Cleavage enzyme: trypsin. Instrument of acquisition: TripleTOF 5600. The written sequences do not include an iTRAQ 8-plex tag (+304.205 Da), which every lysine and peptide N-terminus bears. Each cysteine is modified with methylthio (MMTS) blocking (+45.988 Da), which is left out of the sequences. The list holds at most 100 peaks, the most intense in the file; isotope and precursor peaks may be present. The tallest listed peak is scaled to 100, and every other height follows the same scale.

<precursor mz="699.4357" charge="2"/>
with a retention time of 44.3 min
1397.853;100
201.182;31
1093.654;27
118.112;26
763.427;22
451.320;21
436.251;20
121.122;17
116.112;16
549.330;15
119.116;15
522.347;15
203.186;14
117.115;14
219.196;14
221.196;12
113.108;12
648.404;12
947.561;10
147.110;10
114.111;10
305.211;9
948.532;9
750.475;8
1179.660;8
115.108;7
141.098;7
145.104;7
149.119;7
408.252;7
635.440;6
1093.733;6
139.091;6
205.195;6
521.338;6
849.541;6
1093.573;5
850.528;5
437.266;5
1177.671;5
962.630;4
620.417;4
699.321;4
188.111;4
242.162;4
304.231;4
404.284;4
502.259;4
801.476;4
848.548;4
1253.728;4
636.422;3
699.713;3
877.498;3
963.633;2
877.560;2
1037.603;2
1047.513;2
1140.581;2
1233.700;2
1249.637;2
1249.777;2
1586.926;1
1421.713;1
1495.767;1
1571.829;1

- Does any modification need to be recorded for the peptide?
  No, there is none to report.

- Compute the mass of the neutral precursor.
  1396.857 Da = 2 × (m/z − 1.00728).

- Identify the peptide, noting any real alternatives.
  {"MLVDLAK": 0.99}

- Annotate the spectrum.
  113.11 is reporter ion | 114.11 is reporter ion | 115.11 is reporter ion | 116.11 is reporter ion | 117.12 is reporter ion | 118.11 is reporter ion | 119.12 is reporter ion | 121.12 is reporter ion | 305.21 is intact tag | 408.25 is a(1) | 436.25 is b(1) | 451.32 is y(1) | 521.34 is a(2) | 522.35 is y(2) | 549.33 is b(2) | 620.42 is a(3) | 635.44 is y(3) | 648.40 is b(3) | 750.48 is y(4) | 763.43 is b(4) | 849.54 is y(5) | 947.56 is b(6) | 962.63 is y(6) | 963.63 is y(6) isotope

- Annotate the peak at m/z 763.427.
  m/z 763.427: b(4), the first 4 residues (MLVD), charge 1+.